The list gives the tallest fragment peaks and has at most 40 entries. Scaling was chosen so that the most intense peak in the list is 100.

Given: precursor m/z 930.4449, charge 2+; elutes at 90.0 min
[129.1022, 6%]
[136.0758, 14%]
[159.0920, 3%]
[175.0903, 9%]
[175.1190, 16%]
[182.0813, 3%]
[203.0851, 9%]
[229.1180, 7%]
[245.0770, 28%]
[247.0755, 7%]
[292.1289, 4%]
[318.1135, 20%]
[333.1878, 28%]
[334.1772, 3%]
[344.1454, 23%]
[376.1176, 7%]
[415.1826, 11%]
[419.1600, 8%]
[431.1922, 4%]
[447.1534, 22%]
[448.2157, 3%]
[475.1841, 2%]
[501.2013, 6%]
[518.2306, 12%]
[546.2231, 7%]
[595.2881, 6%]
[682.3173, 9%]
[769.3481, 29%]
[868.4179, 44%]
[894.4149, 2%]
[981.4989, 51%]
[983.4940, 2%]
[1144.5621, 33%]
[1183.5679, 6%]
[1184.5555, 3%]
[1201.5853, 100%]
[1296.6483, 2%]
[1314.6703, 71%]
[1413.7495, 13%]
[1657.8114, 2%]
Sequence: AMDEVLGYIVSSFDSAR (prob. 0.99)
Mods: none; Theoretical neutral mass: 1858.8771 Da; Mass error: -1.0 ppm; Protein: Ectonucleotide pyrophosphatase/phosphodiesterase family member 5 (DPMN_032503, A0A9D4RKB4); Location: 200-216; Order not shown by the fragments: A1-M2, S15-A16
Fragment annotation: [(136.0758, "immonium Y"), (175.0903, "a2"), (175.1190, "y1"), (203.0851, "b2"), (229.1180, "internal EV"), (245.0770, "internal DE"), (247.0755, "internal MD"), (318.1135, "b3"), (333.1878, "y3"), (334.1772, "internal LGY"), (344.1454, "internal DEV"), (376.1176, "internal MDE"), (419.1600, "a4"), (431.1922, "y4-NH3"), (447.1534, "b4"), (448.2157, "y4"), (475.1841, "internal MDEV"), (518.2306, "a5"), (546.2231, "b5"), (595.2881, "y5"), (682.3173, "y6"), (769.3481, "y7"), (868.4179, "y8"), (981.4989, "y9"), (1144.5621, "y10"), (1183.5679, "y11-H2O"), (1184.5555, "y11-NH3"), (1201.5853, "y11"), (1296.6483, "y12-H2O"), (1314.6703, "y12"), (1413.7495, "y13"), (1657.8114, "y15")]

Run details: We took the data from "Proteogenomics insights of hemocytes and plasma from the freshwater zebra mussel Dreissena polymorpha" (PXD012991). Organism(s): Dreissena polymorpha. Digestion of the proteins employed trypsin. The instrument used was Q Exactive.